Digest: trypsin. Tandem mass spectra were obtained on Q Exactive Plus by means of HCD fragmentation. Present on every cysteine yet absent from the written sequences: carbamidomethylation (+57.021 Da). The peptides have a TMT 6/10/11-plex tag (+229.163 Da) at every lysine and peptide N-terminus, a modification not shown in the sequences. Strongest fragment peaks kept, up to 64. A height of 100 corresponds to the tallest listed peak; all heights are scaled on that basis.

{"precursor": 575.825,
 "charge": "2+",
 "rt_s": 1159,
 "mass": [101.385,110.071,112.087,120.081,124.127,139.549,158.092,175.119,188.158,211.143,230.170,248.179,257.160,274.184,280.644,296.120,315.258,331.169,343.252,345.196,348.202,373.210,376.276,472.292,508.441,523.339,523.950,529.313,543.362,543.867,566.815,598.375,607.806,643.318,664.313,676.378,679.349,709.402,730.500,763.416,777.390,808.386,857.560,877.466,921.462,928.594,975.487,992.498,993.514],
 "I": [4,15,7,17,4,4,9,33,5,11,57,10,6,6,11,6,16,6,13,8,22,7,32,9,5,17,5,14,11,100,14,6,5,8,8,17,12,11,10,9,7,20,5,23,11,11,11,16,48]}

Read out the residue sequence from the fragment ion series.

Taking the precursor at m/z 575.825 with its charge of 2+, we get a neutral mass of 1149.635 Da.

We read the y series from the C-terminus, starting from water plus a proton (19.018):
y1 175.119: +156.101 = R
y2 274.184: +99.065 = V
y? 679.349: +405.165 = a stretch that the mass alone does not identify
y? 808.386: +129.037 = E
What remains between the final y ion and the whole peptide (MH+)? 342.26 = L/I with the terminal +229.16

We read the b series from the N-terminus, starting from a proton (1.007):
b1 343.252: +342.245 = L/I with the terminal +229.16
b2 472.292: +129.040 = E
b3 529.313: +57.021 = G
b4 676.378: +147.065 = F
b5 763.416: +87.038 = S
b6 877.466: +114.050 = N
Delta (MH+ - H2O - last b): 255.17 = a gap consistent with R + V

Calculated mass 1149.635 Da; matched peptide IEGFSNVR. Note that the steps do not separate L from I.

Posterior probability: 0.99
Peak identities:
immonium R-17	112.087
immonium F	120.081
y1-17	158.092
y1	175.119
intact tag	230.170
y2-17	257.160
y2	274.184
a1	315.258
y6-18^2	331.169
b1	343.252
b2	472.292
b3	529.313
parent-18^2	566.815
b4	676.378
y6	679.349
b5	763.416
y7	808.386
b6	877.466